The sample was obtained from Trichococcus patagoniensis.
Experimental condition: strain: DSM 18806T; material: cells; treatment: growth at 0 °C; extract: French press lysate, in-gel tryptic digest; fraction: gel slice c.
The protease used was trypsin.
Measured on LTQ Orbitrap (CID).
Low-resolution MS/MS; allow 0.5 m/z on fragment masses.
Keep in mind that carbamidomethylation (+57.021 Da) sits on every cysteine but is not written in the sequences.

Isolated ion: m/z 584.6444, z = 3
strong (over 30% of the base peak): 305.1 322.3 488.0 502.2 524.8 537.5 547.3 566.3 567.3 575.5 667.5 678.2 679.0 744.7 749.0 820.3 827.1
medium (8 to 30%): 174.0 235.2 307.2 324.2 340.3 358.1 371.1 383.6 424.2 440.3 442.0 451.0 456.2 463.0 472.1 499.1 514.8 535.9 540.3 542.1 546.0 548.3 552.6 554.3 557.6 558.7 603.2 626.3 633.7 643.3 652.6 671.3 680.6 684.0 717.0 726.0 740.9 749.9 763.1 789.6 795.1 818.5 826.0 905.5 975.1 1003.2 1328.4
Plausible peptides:
1. LTHLPTGIAVAMQDER (0.90)
Mods: none
Elemental formula: C75H126N22O24S
Mass error: +4.4 ppm
Matched intensity: 28%
Bond coverage: 6 of 15
From protein: Peptide chain release factor 1 (prfA, A0A2T5IN49)
Protein positions: 244-259
Organism: Trichococcus patagoniensis
Observed mass: 1750.911 Da
Order not shown by the fragments: T2-V10, D14-E15
Fragment matches: 502.2 (b(10)++), 537.5 (b(11)++), 547.3 (y(4)+ or y(15)+++), 603.2 (b(12)++), 667.5 (b(13)++), 678.2 (y(5)+), 749.0 (y(6)+), 749.9 (y(6)+ 13C), 789.6 (b(15)++), 820.3 (y(15)++)